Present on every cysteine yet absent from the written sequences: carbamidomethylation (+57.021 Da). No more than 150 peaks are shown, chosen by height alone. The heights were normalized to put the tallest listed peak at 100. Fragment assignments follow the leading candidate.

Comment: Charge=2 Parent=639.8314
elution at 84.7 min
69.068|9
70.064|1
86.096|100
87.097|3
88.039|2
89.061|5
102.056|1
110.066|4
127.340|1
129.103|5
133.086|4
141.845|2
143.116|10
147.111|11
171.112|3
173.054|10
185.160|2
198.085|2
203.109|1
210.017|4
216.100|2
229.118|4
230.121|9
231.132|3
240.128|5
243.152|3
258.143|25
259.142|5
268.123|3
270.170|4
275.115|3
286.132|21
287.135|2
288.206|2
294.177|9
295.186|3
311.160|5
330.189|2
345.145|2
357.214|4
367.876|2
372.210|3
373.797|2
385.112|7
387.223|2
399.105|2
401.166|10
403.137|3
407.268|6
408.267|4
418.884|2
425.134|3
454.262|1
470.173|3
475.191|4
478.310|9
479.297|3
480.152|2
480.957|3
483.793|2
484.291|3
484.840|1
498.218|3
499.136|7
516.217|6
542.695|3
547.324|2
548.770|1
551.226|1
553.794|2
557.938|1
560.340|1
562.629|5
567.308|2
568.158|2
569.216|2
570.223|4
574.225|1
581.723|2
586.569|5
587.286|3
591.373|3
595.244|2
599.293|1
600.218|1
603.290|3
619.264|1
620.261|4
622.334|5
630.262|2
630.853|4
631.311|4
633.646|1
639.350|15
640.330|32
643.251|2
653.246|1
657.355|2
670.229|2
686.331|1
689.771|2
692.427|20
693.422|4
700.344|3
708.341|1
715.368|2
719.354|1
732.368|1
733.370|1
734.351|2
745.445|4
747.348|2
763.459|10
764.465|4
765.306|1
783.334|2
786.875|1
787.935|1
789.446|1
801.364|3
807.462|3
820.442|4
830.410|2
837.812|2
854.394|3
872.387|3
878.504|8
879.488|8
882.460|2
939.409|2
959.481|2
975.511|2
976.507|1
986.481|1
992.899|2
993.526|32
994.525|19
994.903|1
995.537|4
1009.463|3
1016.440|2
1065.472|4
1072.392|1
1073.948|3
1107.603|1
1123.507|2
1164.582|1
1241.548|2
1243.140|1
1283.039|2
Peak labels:
mz,ion
147.11,y1
294.18,y2
407.27,y3
478.31,y4
591.37,y5
692.43,y6
763.46,y7
878.50,y8
993.53,y9
553.79,y10++
173.05,b2
401.17,b4
801.36,b8
872.39,b9
129.10,y1-H2O
745.45,y7-H2O
975.51,y9-H2O
268.12,b3-H2O
569.22,b6-H2O
783.33,b8-H2O
854.39,b9-H2O
88.04,a1
258.14,a3
631.31,precursor-NH3++
143.12,int(GI-CO)
171.11,int(GI)
229.12,int(ID)
86.10,imm(L/I)
764.47,y7 isotope
976.51,y9-H2O isotope
994.53,y9 isotope
995.54,y9 2nd isotope
Putative IDs:
#1 DGIDDATLALFK (0.99)
Modifications: none | Mass error: -1.6 ppm | Intensity explained: 47% | Bonds covered: 10 of 11 | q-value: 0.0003 | Precursor neutral mass: 1277.648 Da | Order not fixed by the main ion series: D1-G2

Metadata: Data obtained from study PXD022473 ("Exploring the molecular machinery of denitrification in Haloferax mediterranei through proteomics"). This one is from Haloferax mediterranei ATCC 33500. Sample conditions: strain: R-4 (ATCC 33500); material: membrane fraction (detergent micelles); genotype: wild type; treatment: anaerobic with 50 mM nitrate (denitrifying); time: 6 days anaerobic incubation; medium: 20% salt water with 0.5% yeast extract; extract: Triton X-100 solubilised membrane proteins; method: reversed-phase peptide LC, positive ESI QTOF, Auto MS/MS. For digestion, trypsin was used. For these spectra the fragmentation method was CID.